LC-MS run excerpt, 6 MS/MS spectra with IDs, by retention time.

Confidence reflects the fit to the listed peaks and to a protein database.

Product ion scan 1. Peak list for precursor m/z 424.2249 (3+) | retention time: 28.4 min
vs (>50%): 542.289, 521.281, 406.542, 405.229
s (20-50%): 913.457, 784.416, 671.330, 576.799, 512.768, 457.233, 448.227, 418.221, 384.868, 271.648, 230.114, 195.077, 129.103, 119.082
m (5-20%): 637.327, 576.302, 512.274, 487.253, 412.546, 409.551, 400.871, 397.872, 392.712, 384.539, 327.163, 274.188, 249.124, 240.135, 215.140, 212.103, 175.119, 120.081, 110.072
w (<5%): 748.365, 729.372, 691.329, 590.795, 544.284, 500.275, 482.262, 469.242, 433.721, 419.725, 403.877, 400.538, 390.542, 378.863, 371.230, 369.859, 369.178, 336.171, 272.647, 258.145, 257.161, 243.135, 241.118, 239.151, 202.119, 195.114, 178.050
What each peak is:
175.119  y(1)
274.188  y(2)
405.229  y(3)
542.289  y(4)
271.648  y(4)²⁺
671.330  y(5)
336.171  y(5)²⁺
784.416  y(6)
392.712  y(6)²⁺
913.457  y(7)
457.233  y(7)²⁺
521.281  y(8)²⁺
390.542  y(9)³⁺
230.114  b(2)
487.253  b(4)
729.372  b(6)
433.721  b(7)²⁺
257.161  y(2)-NH3
327.163  y(5)-H2O²⁺
448.227  y(7)-H2O²⁺
512.274  y(8)-H2O²⁺
512.768  y(8)-NH3²⁺
576.302  y(9)-H2O²⁺
576.799  y(9)-NH3²⁺
212.103  b(2)-H2O
469.242  b(4)-H2O
202.119  a(2)
418.221  prec-H2O³⁺
215.140  int. EL-CO
240.135  int. KE-H2O
243.135  int. EL
258.145  int. KE
371.230  int. KEL
500.275  int. KELE
110.072  H immonium
Sequence: TQKELEHMVR [99%]
Source protein: D-aminoacyl-tRNA deacylase 1 (DTD1, Q8TEA8)
Location: 38-47
Taxon: Homo sapiens
Neutral mass: 1269.653 Da

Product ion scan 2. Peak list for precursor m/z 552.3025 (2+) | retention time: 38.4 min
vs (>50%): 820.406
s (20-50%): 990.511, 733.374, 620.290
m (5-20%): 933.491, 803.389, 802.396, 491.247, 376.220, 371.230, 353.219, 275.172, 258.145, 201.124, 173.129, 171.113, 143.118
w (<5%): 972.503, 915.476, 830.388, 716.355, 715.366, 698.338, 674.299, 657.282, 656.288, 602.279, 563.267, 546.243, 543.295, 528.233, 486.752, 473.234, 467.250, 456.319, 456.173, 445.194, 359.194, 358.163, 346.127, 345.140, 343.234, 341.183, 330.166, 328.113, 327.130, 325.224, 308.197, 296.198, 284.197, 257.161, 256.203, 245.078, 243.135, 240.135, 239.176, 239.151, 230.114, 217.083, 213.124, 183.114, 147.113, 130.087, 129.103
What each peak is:
147.113  y(1)
275.172  y(2)
376.220  y(3)
491.247  y(4)
620.290  y(5)
733.374  y(6)
820.406  y(7)
933.491  y(8)
467.250  y(8)²⁺
990.511  y(9)
171.113  b(2)
284.197  b(3)
371.230  b(4)
129.103  y(1)-H2O
130.087  y(1)-NH3
257.161  y(2)-H2O
258.145  y(2)-NH3
359.194  y(3)-NH3
473.234  y(4)-H2O
602.279  y(5)-H2O
715.366  y(6)-H2O
802.396  y(7)-H2O
915.476  y(8)-H2O
972.503  y(9)-H2O
486.752  y(9)-H2O²⁺
353.219  b(4)-H2O
143.118  a(2)
256.203  a(3)
343.234  a(4)
543.295  prec-H2O²⁺
173.129  int. IS-CO
183.114  int. IS-H2O
201.124  int. IS
217.083  int. DT
230.114  int. TQ
243.135  int. LE
245.078  int. ED
327.130  int. DTQ-H2O
328.113  int. EDT-H2O
330.166  int. SLE
345.140  int. DTQ
346.127  int. EDT
358.163  int. LED
445.194  int. SLED
Sequence: LGISLEDTQK [99%]
Source protein: D-aminoacyl-tRNA deacylase 1 (DTD1, Q8TEA8)
Location: 31-40
Taxon: Homo sapiens
Neutral mass: 1102.590 Da

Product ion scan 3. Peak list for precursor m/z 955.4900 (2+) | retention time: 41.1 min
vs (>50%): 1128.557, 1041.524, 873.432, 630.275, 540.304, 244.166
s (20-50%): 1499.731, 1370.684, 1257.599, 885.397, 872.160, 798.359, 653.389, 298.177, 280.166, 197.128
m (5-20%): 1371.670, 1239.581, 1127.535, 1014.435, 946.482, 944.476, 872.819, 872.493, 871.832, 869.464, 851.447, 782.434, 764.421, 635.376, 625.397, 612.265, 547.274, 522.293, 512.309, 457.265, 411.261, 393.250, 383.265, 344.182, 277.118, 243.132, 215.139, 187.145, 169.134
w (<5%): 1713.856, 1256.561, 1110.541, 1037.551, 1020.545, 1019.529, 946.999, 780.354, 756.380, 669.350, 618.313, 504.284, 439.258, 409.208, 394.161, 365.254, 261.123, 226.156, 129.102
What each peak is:
244.166  y(2)
547.274  y(5)
618.313  y(6)
873.432  y(9)
944.476  y(10)
1041.524  y(11)
1128.557  y(12)
1257.599  y(13)
1370.684  y(14)
1499.731  y(15)
1713.856  y(17)
197.128  b(2)
298.177  b(3)
411.261  b(4)
540.304  b(5)
653.389  b(6)
782.434  b(7)
869.464  b(8)
1037.551  b(10)
129.102  y(1)-H2O
226.156  y(2)-H2O
1110.541  y(12)-H2O
1239.581  y(13)-H2O
280.166  b(3)-H2O
393.250  b(4)-H2O
522.293  b(5)-H2O
635.376  b(6)-H2O
764.421  b(7)-H2O
851.447  b(8)-H2O
169.134  a(2)
383.265  a(4)
512.309  a(5)
625.397  a(6)
946.482  prec-H2O²⁺
187.145  int. TI-CO
215.139  int. TI
344.182  int. TIE
457.265  int. TIEL
Sequence: PVTIELESPAPGTATSDPK [99%]
Source protein: D-aminoacyl-tRNA deacylase 1 (DTD1, Q8TEA8)
Location: 140-158
Taxon: Homo sapiens
Neutral mass: 1908.965 Da

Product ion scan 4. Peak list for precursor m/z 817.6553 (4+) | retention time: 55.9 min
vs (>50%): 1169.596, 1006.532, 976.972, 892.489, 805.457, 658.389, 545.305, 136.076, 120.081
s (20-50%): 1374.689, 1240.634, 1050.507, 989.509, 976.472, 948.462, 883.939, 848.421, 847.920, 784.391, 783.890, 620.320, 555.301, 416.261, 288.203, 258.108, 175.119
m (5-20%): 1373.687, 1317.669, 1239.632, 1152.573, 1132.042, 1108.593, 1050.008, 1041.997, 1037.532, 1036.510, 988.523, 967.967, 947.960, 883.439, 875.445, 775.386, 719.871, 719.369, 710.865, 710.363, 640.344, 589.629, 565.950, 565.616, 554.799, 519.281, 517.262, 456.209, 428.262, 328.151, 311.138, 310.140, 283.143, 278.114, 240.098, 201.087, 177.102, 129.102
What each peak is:
175.119  y(1)
288.203  y(2)
416.261  y(3)
545.305  y(4)
658.389  y(5)
805.457  y(6)
892.489  y(7)
1006.532  y(8)
1169.596  y(9)
1373.687  y(11)
428.262  b(4)
640.344  b(6)
519.281  b(9)²⁺
1108.593  b(10)
554.799  b(10)²⁺
1239.632  b(11)
620.320  b(11)²⁺
719.369  b(13)²⁺
783.890  b(14)²⁺
847.920  b(15)²⁺
565.616  b(15)³⁺
883.439  b(16)²⁺
947.960  b(17)²⁺
976.472  b(18)²⁺
1050.008  b(19)²⁺
988.523  y(8)-H2O
989.509  y(8)-NH3
1152.573  y(9)-NH3
283.143  b(3)-NH3
710.363  b(13)-H2O²⁺
967.967  b(18)-NH3²⁺
201.087  int. AE
240.098  int. EQ-H2O
258.108  int. EQ
278.114  int. YN
310.140  int. PTE-H2O
311.138  int. FY
328.151  int. PTE
456.209  int. PTEQ
120.081  F immonium
136.076  Y immonium
555.301  b(10)²⁺+i
565.950  b(15)³⁺+i
710.865  b(13)-H2O²⁺+i
719.871  b(13)²⁺+i
784.391  b(14)²⁺+i
848.421  b(15)²⁺+i
883.939  b(16)²⁺+i
948.462  b(17)²⁺+i
976.972  b(18)²⁺+i
1050.507  b(19)²⁺+i
1240.634  b(11)+i
1374.689  y(11)+i
Sequence: KGNKPDFHLAMPTEQAEGFYNSFLEQLR [99%]
Source protein: D-aminoacyl-tRNA deacylase 1 (DTD1, Q8TEA8)
Location: 87-114
Taxon: Homo sapiens
Neutral mass: 3266.592 Da

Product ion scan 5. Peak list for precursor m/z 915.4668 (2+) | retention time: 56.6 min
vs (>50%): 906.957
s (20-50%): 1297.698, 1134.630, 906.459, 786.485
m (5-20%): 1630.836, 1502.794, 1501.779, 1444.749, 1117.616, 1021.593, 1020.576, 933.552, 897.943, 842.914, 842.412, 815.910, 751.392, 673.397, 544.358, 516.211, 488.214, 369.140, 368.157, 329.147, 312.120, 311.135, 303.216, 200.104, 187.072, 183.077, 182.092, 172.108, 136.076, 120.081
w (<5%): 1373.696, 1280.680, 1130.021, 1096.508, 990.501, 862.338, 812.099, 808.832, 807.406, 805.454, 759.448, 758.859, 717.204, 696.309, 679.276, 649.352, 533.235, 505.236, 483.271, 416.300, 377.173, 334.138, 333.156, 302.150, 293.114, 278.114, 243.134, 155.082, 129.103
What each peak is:
303.216  y(2)
416.300  y(3)
544.358  y(4)
673.397  y(5)
786.485  y(6)
933.552  y(7)
1020.576  y(8)
1134.630  y(9)
1297.698  y(10)
649.352  y(10)²⁺
1444.749  y(11)
1501.779  y(12)
751.392  y(12)²⁺
1630.836  y(13)
815.910  y(13)²⁺
200.104  b(2)
329.147  b(3)
533.235  b(5)
696.309  b(6)
842.412  b(14)²⁺
129.103  y(1)-H2O
1117.616  y(9)-NH3
1280.680  y(10)-NH3
807.406  y(13)-NH3²⁺
842.914  y(14)-NH3²⁺
182.092  b(2)-H2O
183.077  b(2)-NH3
311.135  b(3)-H2O
312.120  b(3)-NH3
368.157  b(4)-H2O
369.140  b(4)-NH3
516.211  b(5)-NH3
679.276  b(6)-NH3
172.108  a(2)
906.459  prec-H2O²⁺
906.957  prec-NH3²⁺
187.072  int. EG
243.134  int. LE
278.114  int. YN
334.138  int. EGF
120.081  F immonium
136.076  Y immonium
1502.794  y(12)+i
Sequence: QAEGFYNSFLEQLRK [99%]
Source protein: D-aminoacyl-tRNA deacylase 1 (DTD1, Q8TEA8)
Location: 101-115
Taxon: Homo sapiens
Neutral mass: 1828.919 Da

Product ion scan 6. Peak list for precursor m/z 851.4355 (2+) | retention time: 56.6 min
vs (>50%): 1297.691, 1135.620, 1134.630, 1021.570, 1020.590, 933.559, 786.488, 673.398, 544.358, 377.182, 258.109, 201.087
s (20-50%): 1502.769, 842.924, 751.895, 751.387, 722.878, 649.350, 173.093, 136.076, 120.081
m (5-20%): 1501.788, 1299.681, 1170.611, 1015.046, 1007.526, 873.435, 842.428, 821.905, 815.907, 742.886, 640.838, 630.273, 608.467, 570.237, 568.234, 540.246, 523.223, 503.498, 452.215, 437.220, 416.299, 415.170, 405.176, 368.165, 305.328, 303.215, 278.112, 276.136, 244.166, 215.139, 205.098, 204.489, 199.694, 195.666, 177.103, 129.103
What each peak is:
303.215  y(2)
416.299  y(3)
544.358  y(4)
673.398  y(5)
786.488  y(6)
933.559  y(7)
1020.590  y(8)
1134.630  y(9)
1297.691  y(10)
649.350  y(10)²⁺
722.878  y(11)²⁺
1501.788  y(12)
751.387  y(12)²⁺
815.907  y(13)²⁺
201.087  b(2)
258.109  b(3)
405.176  b(4)
568.234  b(5)
129.103  y(1)-H2O
640.838  y(10)-NH3²⁺
742.886  y(12)-NH3²⁺
173.093  a(2)
377.182  a(4)
540.246  a(5)
842.428  prec-H2O²⁺
842.924  prec-NH3²⁺
177.103  int. GF-CO
205.098  int. GF
278.112  int. YN
120.081  F immonium
136.076  Y immonium
751.895  y(12)²⁺+i
Sequence: AEGFYNSFLEQLRK [99%]
Source protein: D-aminoacyl-tRNA deacylase 1 (DTD1, Q8TEA8)
Location: 102-115
Taxon: Homo sapiens
Neutral mass: 1700.856 Da

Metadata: Taxon: Homo sapiens. Fragmentation: HCD.